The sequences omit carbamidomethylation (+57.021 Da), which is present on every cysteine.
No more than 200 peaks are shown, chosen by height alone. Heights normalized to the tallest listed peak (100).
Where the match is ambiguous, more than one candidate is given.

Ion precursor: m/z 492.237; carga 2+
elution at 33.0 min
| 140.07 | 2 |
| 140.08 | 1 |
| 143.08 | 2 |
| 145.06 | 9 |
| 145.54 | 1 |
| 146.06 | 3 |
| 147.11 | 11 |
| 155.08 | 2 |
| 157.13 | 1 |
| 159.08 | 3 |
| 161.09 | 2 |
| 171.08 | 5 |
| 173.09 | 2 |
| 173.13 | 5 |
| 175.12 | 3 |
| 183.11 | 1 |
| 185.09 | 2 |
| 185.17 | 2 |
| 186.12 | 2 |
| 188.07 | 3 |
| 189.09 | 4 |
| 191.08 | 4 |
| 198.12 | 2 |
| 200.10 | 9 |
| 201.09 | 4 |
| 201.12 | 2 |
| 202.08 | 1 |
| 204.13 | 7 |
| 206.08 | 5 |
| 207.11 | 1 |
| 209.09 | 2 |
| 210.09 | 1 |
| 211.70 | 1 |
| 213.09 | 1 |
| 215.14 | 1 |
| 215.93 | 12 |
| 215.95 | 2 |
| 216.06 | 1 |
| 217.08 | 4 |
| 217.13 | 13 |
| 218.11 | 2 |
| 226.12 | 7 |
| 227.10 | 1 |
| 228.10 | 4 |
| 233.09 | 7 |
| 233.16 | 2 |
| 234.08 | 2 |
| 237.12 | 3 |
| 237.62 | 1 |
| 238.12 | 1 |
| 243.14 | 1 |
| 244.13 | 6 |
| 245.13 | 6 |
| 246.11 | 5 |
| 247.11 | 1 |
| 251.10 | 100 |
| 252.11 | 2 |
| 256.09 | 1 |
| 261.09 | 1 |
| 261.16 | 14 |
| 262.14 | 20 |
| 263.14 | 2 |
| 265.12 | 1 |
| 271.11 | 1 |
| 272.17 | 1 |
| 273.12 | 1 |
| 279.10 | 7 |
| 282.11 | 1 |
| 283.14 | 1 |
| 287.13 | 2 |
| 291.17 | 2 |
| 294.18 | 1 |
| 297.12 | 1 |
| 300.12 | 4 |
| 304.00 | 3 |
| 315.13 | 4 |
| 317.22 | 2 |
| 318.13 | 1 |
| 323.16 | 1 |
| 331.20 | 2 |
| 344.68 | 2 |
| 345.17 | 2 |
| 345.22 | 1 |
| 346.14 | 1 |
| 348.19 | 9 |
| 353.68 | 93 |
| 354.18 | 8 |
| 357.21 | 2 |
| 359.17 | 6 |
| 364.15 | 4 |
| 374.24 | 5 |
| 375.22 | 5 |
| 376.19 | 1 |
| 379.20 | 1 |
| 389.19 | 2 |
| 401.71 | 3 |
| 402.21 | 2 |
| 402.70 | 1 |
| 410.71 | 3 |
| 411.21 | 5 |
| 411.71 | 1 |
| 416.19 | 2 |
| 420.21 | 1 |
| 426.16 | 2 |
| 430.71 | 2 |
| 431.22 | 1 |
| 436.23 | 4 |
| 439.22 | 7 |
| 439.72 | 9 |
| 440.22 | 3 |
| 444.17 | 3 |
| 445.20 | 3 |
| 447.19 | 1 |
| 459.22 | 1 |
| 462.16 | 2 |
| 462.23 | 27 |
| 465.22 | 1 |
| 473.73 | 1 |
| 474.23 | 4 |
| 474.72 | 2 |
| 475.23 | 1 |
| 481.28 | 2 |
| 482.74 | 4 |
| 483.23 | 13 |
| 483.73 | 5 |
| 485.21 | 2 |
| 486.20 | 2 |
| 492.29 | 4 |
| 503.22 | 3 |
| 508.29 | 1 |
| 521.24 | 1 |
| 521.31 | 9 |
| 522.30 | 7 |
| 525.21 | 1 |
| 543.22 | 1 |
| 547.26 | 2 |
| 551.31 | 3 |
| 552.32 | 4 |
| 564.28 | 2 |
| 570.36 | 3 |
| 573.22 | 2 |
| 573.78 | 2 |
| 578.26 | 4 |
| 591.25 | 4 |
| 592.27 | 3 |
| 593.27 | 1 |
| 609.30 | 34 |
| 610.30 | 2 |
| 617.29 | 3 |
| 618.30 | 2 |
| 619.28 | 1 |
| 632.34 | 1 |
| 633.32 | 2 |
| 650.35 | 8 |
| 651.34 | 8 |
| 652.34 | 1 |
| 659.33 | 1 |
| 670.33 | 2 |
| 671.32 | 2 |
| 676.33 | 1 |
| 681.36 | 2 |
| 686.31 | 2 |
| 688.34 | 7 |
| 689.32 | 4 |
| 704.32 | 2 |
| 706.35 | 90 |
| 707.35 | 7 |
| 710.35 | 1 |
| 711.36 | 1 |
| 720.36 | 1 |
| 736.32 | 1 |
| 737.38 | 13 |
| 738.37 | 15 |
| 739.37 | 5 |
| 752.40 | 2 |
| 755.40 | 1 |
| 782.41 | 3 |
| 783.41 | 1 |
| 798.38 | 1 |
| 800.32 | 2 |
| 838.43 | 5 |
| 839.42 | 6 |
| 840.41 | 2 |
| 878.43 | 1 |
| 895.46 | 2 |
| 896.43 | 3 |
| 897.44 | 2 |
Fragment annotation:
| m/z | ion |
|---|---|
| 145.06 | b2 |
| 147.11 | y1 |
| 218.11 | a3 |
| 228.10 | b3-H2O |
| 244.13 | y2-H2O |
| 246.11 | b3 |
| 262.14 | y2 |
| 263.14 | y2+i |
| 315.13 | b4-H2O |
| 357.21 | y3-H2O |
| 375.22 | y3 |
| 411.21 | y7-H2O²⁺ |
| 420.21 | y7²⁺ |
| 439.72 | y8-H2O²⁺ |
| 440.22 | y8-H2O²⁺+i |
| 444.17 | b5-H2O |
| 483.23 | precursor-H2O²⁺ |
| 483.73 | precursor-H2O²⁺+i |
| 522.30 | y4 |
| 591.25 | b6-H2O |
| 633.32 | y5-H2O |
| 651.34 | y5 |
| 652.34 | y5+i |
| 704.32 | b7-H2O |
| 720.36 | y6-H2O |
| 738.37 | y6 |
| 739.37 | y6+i |
| 839.42 | y7 |
| 878.43 | y8-H2O |
| 896.43 | y8 |
| 897.44 | y8+i |
Peptide call: SGTSEFLN[Deamidated]K
Reliability: 0.98
Other candidates: none
Modified residues: deamidation on N8
Elemental formula: C42H66N10O17
Calculated monoisotopic mass: 982.4607 Da
Matched intensity: 18%
Organism: Bos taurus
Observed mass: 982.459 Da

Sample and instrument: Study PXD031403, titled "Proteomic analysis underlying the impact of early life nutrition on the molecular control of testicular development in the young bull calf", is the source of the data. Sample origin: Bos taurus. Peptides were produced with trypsin as the protease. The mass spectrometer used was Q Exactive, with HCD as the fragmentation method.